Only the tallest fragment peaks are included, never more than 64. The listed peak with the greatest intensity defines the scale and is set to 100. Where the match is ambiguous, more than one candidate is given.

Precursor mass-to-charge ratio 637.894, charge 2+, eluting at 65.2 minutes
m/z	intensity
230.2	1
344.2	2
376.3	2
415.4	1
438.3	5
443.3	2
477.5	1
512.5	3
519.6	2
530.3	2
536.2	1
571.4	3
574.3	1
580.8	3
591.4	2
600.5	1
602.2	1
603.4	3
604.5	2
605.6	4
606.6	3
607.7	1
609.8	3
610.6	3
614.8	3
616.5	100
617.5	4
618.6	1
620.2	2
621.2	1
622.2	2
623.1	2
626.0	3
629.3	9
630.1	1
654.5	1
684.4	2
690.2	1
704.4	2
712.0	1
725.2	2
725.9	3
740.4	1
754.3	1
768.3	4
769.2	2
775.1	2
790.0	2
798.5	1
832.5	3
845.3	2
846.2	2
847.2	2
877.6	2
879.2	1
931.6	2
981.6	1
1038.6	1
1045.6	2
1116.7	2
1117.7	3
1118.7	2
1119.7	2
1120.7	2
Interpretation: [TMT6plex]-NVQLNTK[TMT6plex]
Conf.: very likely
PTMs: a TMT 6/10/11-plex tag on the N-terminus and a TMT 6/10/11-plex tag on K7
Molecular formula: C50[13C]8H101N13[15N]2O16
Intensity explained: 4%
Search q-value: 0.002
Source protein: Helicase-like transcription factor (Hltf, Q6PCN7)
Precursor neutral mass: 1273.773 Da
Order not shown by the fragments: L4-K7
Peak annotations:
704.4	y4
832.5	y5
344.2	b1
571.4	b3

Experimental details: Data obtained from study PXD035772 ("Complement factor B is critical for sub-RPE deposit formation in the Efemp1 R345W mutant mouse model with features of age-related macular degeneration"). Origin (species): Mus musculus. For digestion, trypsin was used. The spectra come from Orbitrap Fusion Lumos, and fragmentation was by CID. The fragment scans are low resolution (about ±0.5 m/z).